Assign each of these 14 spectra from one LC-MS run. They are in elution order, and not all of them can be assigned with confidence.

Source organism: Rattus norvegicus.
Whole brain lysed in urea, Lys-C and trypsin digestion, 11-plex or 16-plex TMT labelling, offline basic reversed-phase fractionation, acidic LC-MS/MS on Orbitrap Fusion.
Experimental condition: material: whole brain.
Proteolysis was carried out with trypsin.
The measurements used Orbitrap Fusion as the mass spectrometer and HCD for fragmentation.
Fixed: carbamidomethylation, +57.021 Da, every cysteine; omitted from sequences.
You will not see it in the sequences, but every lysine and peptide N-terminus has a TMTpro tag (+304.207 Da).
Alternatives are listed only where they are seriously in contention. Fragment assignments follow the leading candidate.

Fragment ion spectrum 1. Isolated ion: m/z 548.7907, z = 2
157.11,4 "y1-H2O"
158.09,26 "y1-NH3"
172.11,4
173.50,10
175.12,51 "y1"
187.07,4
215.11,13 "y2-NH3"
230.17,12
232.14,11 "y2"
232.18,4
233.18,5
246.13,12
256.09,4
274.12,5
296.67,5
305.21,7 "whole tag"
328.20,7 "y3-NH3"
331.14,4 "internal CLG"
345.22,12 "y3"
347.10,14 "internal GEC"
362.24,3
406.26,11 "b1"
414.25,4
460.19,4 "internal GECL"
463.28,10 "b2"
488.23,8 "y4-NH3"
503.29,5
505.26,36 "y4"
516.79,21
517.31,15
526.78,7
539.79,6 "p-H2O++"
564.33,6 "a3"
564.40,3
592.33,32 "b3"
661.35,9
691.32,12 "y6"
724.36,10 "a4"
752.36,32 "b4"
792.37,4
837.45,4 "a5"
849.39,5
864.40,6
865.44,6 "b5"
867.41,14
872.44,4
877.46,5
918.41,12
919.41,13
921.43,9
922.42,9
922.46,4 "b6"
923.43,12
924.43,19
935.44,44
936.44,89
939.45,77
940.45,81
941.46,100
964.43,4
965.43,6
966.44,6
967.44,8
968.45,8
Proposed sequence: TGECLGR
Probability: 0.99
Molecular formula: C38[13C]7H78N12[15N]2O15S
Theoretical neutral mass: 1095.5667 Da
Neutral mass: 1095.567 Da
Order not shown by the fragments: none

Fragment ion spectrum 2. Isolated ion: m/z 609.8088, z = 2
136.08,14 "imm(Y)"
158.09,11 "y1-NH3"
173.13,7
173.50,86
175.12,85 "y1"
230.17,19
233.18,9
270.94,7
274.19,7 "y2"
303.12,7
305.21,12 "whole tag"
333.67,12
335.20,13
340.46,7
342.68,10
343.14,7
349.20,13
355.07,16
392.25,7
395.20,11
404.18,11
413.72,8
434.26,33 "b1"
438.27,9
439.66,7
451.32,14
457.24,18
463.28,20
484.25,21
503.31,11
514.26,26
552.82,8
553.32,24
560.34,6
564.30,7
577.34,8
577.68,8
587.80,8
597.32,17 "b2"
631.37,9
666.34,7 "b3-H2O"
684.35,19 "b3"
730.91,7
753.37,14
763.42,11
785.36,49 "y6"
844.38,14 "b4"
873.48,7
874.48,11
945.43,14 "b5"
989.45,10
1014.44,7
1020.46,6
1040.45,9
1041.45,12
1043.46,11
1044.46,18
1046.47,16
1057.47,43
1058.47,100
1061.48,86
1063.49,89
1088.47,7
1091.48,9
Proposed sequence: EYSCTVR
Probability: 0.98
Molecular formula: C45[13C]7H84N12[15N]2O17S
Theoretical neutral mass: 1217.6035 Da
Neutral mass: 1217.603 Da
Order not shown by the fragments: none

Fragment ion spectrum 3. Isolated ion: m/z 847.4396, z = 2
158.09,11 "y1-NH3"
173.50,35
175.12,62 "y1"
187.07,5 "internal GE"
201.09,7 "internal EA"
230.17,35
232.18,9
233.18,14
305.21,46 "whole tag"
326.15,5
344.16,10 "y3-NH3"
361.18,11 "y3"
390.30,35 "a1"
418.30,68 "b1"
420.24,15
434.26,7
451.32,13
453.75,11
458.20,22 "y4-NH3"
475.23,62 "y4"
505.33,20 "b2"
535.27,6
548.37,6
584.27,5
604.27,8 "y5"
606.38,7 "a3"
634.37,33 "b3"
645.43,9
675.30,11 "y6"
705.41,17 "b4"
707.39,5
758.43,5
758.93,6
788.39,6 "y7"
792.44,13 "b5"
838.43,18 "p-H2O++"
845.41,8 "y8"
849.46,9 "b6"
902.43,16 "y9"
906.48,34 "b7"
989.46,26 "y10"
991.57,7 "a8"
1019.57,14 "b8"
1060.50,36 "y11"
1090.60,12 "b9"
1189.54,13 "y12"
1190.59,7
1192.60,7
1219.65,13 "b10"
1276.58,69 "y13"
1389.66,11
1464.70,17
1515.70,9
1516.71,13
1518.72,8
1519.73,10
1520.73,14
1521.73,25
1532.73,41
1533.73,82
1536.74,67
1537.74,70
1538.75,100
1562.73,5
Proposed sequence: LSEASGGLAENGER
Probability: 0.99
Molecular formula: C63[13C]7H117N19[15N]2O27
Theoretical neutral mass: 1692.8603 Da
Neutral mass: 1692.865 Da
Order not shown by the fragments: G12-E13

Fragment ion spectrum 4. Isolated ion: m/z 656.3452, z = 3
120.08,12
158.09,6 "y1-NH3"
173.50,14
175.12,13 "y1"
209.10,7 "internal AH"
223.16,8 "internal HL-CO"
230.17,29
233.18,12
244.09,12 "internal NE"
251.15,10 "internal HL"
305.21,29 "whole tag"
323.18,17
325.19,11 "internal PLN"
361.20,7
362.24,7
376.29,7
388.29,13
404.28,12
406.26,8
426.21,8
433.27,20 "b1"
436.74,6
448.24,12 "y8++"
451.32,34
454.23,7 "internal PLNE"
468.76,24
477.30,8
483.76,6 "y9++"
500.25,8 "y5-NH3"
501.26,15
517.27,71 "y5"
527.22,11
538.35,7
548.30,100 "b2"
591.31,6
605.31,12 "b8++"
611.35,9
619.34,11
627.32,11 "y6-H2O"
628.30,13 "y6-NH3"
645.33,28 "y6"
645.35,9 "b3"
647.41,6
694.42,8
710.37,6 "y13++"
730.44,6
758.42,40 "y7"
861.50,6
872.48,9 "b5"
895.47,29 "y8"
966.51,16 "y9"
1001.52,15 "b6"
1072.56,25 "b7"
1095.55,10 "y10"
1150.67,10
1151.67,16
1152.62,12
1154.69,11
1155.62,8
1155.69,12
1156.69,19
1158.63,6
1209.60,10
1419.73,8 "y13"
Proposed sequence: QDPLNEAHLQPTSGR
Probability: 0.99
Molecular formula: C77[13C]7H136N24[15N]2O28
Theoretical neutral mass: 1966.0193 Da
Neutral mass: 1966.014 Da
Order not shown by the fragments: L4-N5, P11-G14

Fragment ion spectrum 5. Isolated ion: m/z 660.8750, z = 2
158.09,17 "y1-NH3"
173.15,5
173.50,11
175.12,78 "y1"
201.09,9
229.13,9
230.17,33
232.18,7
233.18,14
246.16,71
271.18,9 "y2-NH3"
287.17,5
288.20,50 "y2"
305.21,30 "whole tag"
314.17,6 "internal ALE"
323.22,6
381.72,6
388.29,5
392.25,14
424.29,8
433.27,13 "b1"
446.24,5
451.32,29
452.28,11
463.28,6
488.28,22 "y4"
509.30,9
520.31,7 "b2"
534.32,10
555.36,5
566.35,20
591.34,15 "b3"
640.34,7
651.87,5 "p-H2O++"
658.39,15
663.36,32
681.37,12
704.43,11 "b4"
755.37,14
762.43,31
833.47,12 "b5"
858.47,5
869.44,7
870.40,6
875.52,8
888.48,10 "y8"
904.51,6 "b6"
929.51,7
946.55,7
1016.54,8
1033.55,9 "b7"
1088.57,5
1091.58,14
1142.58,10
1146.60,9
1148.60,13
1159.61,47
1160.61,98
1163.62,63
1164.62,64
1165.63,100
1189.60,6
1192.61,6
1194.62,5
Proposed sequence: QSALEAELR
Probability: 0.50
Also possible: QSALEAEIR - 0.50
Mass alone cannot separate the I and L versions.
Neutral mass: 1319.735 Da

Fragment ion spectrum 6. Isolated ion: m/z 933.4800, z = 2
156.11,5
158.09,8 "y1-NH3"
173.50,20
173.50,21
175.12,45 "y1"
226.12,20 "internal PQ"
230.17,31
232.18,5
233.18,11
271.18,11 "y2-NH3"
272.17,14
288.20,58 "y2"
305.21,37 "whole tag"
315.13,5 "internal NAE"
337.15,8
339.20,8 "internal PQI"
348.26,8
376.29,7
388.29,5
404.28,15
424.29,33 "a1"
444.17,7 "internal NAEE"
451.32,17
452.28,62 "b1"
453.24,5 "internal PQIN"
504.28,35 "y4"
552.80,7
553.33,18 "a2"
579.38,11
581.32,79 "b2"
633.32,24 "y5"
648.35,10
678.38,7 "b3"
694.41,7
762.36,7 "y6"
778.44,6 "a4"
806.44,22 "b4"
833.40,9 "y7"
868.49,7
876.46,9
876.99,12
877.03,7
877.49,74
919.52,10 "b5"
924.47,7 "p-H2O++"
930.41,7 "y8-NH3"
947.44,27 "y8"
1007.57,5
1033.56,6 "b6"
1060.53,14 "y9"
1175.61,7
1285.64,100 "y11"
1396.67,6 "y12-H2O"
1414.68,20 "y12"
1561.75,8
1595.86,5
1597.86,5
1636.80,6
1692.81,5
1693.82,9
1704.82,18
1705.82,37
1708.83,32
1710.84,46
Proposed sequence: FEPQINAEESEIR
Probability: 0.99
Molecular formula: C75[13C]7H129N19[15N]2O28
Theoretical neutral mass: 1864.9491 Da
Neutral mass: 1864.945 Da
Order not shown by the fragments: S10-E11

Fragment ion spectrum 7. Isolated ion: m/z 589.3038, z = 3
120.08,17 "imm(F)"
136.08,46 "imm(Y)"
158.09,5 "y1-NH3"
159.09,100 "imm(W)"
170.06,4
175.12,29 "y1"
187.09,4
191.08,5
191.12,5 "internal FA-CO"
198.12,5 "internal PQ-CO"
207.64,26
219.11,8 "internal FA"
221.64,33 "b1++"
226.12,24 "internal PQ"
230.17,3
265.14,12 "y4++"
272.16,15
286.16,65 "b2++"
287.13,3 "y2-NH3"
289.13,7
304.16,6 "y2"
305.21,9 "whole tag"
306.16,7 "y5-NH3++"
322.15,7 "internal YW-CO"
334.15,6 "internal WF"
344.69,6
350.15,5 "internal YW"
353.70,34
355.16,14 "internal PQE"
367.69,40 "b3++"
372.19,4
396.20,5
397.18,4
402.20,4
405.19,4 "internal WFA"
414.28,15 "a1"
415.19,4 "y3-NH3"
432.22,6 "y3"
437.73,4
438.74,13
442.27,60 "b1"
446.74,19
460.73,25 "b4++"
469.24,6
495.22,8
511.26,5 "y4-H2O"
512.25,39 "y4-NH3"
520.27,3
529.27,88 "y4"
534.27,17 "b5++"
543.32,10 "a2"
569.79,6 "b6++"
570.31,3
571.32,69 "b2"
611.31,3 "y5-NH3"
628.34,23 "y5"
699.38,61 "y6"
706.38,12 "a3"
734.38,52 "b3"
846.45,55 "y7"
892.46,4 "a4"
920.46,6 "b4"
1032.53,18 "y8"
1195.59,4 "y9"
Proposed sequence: HEYWFAVPQER
Probability: 0.99
Molecular formula: C77[13C]7H117N19[15N]2O21
Theoretical neutral mass: 1764.8908 Da
Neutral mass: 1764.890 Da
Order not shown by the fragments: none

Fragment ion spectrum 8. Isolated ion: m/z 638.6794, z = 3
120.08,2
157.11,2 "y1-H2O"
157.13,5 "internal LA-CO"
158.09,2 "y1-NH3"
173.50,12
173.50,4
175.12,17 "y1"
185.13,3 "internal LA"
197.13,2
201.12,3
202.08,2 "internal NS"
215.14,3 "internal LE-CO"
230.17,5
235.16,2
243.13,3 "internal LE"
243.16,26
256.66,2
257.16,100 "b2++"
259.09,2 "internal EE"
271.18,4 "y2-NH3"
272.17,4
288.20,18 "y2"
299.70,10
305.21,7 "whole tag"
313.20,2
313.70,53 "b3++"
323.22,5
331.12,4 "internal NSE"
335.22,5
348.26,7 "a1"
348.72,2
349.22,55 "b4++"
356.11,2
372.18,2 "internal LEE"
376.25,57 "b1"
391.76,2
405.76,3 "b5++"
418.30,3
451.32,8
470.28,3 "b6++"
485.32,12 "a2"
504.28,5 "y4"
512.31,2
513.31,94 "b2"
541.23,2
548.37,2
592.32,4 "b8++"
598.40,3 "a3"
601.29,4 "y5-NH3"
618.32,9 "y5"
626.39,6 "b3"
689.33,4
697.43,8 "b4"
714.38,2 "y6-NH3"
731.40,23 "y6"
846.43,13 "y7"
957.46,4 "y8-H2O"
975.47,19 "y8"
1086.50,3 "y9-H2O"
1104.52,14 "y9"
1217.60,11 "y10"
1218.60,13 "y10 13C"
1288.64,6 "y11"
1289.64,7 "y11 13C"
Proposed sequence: AHLALEEDLNSEIR
Probability: 0.99
Molecular formula: C76[13C]7H137N21[15N]2O28
Theoretical neutral mass: 1913.0179 Da
Neutral mass: 1913.016 Da
Order not shown by the fragments: S11-E12

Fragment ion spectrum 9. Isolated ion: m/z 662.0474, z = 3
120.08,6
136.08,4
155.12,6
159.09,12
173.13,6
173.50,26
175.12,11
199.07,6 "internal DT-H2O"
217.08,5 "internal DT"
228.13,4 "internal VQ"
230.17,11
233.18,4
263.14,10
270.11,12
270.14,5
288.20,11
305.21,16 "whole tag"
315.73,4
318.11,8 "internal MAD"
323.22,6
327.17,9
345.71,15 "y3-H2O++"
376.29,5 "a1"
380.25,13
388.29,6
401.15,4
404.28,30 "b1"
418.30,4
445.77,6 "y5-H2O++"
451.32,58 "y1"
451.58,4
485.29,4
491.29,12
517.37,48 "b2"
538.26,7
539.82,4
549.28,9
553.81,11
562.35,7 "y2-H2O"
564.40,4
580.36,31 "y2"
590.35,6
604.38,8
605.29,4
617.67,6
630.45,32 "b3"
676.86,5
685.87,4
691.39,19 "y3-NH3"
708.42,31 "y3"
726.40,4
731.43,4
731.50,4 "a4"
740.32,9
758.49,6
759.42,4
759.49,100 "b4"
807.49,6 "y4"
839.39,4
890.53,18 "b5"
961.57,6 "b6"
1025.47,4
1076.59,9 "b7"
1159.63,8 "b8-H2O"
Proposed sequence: VLIEMADTVQEK
Probability: 0.99
Molecular formula: C75[13C]14H152N16[15N]4O27S
Theoretical neutral mass: 1983.1208 Da
Neutral mass: 1983.120 Da
Order not shown by the fragments: none

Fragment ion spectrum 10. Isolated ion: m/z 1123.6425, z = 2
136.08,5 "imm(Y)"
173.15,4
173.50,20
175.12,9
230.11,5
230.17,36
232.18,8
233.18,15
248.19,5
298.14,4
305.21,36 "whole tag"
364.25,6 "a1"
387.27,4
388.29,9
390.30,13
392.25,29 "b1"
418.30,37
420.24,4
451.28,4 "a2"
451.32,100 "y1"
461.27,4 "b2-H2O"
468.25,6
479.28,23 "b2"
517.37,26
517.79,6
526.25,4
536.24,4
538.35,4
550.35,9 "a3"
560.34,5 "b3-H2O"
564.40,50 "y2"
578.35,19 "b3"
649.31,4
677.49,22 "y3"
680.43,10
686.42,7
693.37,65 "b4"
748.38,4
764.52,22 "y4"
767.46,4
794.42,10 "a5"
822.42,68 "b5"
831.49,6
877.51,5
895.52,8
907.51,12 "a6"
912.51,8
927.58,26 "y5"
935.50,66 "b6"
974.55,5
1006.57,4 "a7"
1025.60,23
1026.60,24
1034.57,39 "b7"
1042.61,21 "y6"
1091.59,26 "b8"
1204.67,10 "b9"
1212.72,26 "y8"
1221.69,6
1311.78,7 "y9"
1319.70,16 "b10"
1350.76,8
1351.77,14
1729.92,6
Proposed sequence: SSVDELVGIDYSLLK
Probability: 0.99
Molecular formula: C89[13C]14H170N18[15N]4O32
Theoretical neutral mass: 2245.2703 Da
Neutral mass: 2245.270 Da
Order not shown by the fragments: none

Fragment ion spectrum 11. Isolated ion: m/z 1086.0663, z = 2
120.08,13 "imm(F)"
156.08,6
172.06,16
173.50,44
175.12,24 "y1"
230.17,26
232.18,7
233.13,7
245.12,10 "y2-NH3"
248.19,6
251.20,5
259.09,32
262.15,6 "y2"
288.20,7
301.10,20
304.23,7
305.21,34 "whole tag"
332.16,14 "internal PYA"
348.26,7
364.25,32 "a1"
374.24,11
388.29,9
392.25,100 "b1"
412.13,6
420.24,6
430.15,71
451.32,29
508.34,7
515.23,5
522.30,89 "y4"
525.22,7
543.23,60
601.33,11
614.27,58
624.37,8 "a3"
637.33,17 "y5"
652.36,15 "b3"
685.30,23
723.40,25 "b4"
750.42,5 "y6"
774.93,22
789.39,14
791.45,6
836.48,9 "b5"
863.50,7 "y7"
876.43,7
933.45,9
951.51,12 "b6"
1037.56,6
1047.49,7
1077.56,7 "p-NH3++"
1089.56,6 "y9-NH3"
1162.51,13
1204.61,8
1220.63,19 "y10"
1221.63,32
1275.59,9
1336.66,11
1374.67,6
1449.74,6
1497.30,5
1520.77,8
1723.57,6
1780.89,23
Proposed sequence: SPYAIDNNELLDFLSR
Probability: 0.99
Molecular formula: C91[13C]7H152N22[15N]2O31
Theoretical neutral mass: 2170.1231 Da
Neutral mass: 2170.118 Da
Order not shown by the fragments: P2-Y3, N7-E9, F13-L14

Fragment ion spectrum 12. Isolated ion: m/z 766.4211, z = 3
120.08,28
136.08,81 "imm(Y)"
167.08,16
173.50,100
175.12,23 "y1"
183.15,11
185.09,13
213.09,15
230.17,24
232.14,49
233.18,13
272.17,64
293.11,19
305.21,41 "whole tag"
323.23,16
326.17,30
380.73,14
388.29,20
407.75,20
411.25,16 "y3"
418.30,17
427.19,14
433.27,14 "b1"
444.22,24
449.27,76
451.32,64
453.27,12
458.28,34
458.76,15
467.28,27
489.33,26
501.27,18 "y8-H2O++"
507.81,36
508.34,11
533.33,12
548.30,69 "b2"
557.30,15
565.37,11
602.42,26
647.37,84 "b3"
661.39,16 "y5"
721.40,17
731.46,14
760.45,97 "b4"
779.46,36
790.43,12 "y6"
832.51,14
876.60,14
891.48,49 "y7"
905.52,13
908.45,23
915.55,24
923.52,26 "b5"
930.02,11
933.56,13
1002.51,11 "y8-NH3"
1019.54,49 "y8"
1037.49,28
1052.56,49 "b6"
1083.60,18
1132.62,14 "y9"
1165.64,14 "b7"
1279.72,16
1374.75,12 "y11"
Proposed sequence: QDVIYELIQTELHHVR
Probability: 0.99
Molecular formula: C97[13C]7H166N26[15N]2O30
Theoretical neutral mass: 2296.2500 Da
Neutral mass: 2296.241 Da
Order not shown by the fragments: L12-H13, H14-V15

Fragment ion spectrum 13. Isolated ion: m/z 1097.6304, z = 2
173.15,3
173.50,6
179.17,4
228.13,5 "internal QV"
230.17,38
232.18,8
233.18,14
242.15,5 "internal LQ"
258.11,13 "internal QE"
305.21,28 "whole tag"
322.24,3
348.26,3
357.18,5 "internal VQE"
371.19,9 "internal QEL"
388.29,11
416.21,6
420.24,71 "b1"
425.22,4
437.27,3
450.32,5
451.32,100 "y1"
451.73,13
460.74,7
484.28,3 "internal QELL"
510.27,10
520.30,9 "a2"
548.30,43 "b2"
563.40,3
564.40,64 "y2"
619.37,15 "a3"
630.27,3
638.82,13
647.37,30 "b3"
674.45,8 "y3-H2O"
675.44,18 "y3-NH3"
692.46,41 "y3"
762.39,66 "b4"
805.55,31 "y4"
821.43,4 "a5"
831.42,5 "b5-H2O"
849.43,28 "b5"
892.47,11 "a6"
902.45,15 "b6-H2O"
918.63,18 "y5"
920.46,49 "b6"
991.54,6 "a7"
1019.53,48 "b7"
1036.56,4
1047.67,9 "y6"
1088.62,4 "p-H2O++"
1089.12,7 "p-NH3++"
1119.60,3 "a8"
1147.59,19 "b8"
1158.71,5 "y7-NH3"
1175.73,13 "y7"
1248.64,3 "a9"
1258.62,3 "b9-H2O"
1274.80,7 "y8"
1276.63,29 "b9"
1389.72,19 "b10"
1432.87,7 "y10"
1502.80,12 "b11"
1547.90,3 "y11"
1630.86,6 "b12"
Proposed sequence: DQVDSAVQELLQLK
Probability: 0.99
Molecular formula: C84[13C]14H166N20[15N]4O31
Theoretical neutral mass: 2193.2502 Da
Neutral mass: 2193.246 Da
Order not shown by the fragments: none

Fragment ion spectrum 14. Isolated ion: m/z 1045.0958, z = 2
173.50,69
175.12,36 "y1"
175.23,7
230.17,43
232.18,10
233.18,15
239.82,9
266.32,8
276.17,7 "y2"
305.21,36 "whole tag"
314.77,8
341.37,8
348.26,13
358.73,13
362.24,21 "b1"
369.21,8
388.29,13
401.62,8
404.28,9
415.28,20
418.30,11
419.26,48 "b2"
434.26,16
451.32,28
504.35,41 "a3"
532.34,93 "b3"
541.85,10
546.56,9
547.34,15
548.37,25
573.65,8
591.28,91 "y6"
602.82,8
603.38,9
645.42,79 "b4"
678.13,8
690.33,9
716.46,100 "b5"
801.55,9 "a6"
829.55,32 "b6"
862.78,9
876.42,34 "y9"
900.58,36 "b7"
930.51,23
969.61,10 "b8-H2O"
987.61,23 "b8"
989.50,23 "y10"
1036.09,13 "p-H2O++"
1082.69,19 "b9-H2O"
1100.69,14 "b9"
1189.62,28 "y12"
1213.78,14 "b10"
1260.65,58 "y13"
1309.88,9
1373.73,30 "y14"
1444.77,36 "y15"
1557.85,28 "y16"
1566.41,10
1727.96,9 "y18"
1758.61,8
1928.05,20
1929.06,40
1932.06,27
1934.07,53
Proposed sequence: GGILAIASLIGVEGGNSTR
Probability: 0.99
Molecular formula: C84[13C]7H158N24[15N]2O29
Theoretical neutral mass: 2088.1864 Da
Neutral mass: 2088.177 Da
Order not shown by the fragments: G11-E13, G14-S17